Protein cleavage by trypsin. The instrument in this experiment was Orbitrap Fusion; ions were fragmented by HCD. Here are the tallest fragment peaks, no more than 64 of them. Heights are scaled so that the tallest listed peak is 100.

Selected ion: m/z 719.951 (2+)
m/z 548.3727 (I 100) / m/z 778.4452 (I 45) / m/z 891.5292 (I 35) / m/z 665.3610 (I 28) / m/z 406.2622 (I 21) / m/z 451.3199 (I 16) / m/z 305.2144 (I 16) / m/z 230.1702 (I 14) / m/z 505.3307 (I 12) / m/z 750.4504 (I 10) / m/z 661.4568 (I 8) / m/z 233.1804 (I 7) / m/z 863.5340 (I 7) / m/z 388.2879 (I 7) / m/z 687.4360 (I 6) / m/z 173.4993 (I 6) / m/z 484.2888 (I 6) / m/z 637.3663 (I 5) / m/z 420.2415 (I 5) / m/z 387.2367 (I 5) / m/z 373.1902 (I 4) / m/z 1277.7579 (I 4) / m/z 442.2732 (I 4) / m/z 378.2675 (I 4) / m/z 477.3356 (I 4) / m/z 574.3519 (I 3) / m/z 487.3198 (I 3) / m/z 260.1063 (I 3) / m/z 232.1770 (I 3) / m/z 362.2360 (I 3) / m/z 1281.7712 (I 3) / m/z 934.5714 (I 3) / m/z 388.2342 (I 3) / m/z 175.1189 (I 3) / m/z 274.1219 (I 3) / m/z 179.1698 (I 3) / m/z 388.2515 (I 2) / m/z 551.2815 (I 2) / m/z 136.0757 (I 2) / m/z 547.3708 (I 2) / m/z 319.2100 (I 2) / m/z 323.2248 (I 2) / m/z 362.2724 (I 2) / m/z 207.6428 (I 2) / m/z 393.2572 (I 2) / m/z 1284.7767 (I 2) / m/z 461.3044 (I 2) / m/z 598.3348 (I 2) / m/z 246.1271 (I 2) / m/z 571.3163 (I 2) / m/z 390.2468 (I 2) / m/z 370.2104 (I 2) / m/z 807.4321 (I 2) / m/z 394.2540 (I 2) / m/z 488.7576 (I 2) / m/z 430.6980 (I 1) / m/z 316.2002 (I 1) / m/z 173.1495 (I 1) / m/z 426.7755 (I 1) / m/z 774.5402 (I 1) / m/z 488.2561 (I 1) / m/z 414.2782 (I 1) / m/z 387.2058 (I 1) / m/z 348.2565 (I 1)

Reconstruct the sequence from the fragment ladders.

At charge 2+, a precursor m/z of 719.951 gives a neutral mass of 1437.887 Da.

From a start of water plus a proton (19.018), the y ions read from the C-terminal end:
y1 451.3199: +432.3021 = K(+304.21)
y2 548.3727: +97.0528 = P
y3 661.4568: +113.0841 = L/I
y4 774.5402: +113.0834 = L/I
y5 934.5714: +160.0312 = C(+57.02)
Going from the last y ion to the whole peptide (MH+): 504.32 = a gap that could be L/I + S, or T + V, after taking off the terminal +304.21

Reading from the N-terminal end, the b series starts at a proton (1.007):
b1 406.2622: +405.2549 = T with the terminal +304.21
b2 505.3307: +99.0685 = V
b3 665.3610: +160.0303 = C(+57.02)
b4 778.4452: +113.0842 = L/I
b5 891.5292: +113.0840 = L/I
Last b ion to MH+ minus water: 529.35 = a gap that could be K(+304.21) + P

The spectrum matches [TMTpro]-TVC[Carbamidomethyl]LIPK[TMTpro], whose calculated mass is 1437.887 Da. The ladders do not distinguish L from I.

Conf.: confident, 99%
Assigned peaks: internal C[Carbamidomethyl]L-CO 246.1271, internal VC[Carbamidomethyl] 260.1063, internal C[Carbamidomethyl]L 274.1219, intact tag 305.2144, internal VC[Carbamidomethyl]L 373.1902, a1+ 378.2675, internal C[Carbamidomethyl]LI 387.2058, b1+ 406.2622, y1+ 451.3199, a2+ 477.3356, b2-H2O+ 487.3198, b2+ 505.3307, y2+ 548.3727, a3+ 637.3663, y3+ 661.4568, b3+ 665.3610, a4+ 750.4504, y4+ 774.5402, b4+ 778.4452, a5+ 863.5340, b5+ 891.5292, y5+ 934.5714